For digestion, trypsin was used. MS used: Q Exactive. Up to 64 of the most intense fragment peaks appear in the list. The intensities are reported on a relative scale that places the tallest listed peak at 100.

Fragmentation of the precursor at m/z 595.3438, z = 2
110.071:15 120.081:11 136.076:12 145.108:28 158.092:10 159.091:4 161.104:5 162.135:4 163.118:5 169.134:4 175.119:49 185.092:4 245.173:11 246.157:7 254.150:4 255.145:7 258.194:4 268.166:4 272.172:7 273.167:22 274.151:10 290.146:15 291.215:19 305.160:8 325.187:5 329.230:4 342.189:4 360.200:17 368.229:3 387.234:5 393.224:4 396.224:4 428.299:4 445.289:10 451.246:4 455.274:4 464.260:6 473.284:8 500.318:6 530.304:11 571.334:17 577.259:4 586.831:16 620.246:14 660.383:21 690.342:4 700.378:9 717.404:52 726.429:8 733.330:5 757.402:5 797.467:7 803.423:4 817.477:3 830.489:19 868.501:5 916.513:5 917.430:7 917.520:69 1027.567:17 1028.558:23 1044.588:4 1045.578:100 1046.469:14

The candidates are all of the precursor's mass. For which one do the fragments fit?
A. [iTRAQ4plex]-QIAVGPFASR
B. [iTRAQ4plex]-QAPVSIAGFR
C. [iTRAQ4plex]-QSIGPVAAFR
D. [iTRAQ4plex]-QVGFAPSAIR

The answer is [iTRAQ4plex]-QSIGPVAAFR, option C. b and y ions that find a matching peak: 3 for A, 4 for B, 14 for C and 3 for D.

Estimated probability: 99%
Assigned peaks:
| m/z | ion |
|---|---|
| 175.119 | y(1) |
| 393.224 | y(3) |
| 464.260 | y(4) |
| 660.383 | y(6) |
| 717.404 | y(7) |
| 830.489 | y(8) |
| 917.520 | y(9) |
| 273.167 | b(1) |
| 360.200 | b(2) |
| 473.284 | b(3) |
| 530.304 | b(4) |
| 726.429 | b(6) |
| 797.467 | b(7) |
| 868.501 | b(8) |
| 158.092 | y(1)-17 |
| 305.160 | y(2)-17 |
| 700.378 | y(7)-17 |
| 342.189 | b(2)-18 |
| 455.274 | b(3)-18 |
| 245.173 | a(1) |
| 445.289 | a(3) |
| 586.831 | precursor-17^2 |
| 254.150 | int(GPV) |
| 268.166 | int(IGP) |
| 325.187 | int(GPVA) |
| 120.081 | imm. F |
| 145.108 | intact tag |